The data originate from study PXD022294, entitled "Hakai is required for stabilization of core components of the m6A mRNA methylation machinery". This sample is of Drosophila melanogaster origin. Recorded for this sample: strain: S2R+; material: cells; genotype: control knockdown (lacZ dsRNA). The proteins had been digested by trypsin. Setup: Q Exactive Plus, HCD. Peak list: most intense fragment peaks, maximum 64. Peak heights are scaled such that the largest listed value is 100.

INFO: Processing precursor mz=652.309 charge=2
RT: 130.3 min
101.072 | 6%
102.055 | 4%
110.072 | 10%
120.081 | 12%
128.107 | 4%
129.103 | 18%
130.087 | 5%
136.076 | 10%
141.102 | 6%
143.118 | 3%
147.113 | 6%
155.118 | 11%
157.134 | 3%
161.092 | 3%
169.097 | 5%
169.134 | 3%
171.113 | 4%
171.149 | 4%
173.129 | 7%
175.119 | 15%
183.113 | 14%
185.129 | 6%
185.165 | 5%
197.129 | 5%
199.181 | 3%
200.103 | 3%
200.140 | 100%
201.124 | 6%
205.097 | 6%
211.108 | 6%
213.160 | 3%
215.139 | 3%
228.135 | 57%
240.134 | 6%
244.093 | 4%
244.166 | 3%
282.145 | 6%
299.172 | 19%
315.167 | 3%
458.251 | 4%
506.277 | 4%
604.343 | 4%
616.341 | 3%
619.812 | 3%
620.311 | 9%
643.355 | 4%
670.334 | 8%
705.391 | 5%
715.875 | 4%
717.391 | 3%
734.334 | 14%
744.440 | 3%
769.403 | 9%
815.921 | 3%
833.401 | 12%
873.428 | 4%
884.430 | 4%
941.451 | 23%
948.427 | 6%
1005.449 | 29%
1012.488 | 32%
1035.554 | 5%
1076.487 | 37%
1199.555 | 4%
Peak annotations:
157.13: int. LA-CO
175.12: y1
185.13: int. LA
200.14: a2
211.11: b2-NH3
228.14: b2
244.09: int. AGD
282.15: b3-NH3
299.17: b3
506.28: y4
620.31: p-CH4SO++
670.33: y5-CH4SO
734.33: y5
769.40: y6-CH4SO
833.40: y6
884.43: y7-CH4SO
941.45: y8-CH4SO
948.43: y7
1005.45: y8
1012.49: y9-CH4SO
1076.49: y9
Rank 1: NLAGDVC[Nethylmaleimide]AIM[Oxidation]R
Confidence: 99%
Modifications: N-ethylmaleimide on C7 and oxidation on M10 | Calculated mass: 1302.6060 Da | Intensity explained: 64% | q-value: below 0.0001 | Source protein: Brahma associated protein 155 kDa (mor, Q9VF03) | Location: 515-525 | Observed mass: 1302.603 Da | Order not shown by the fragments: N1-L2, A8-M10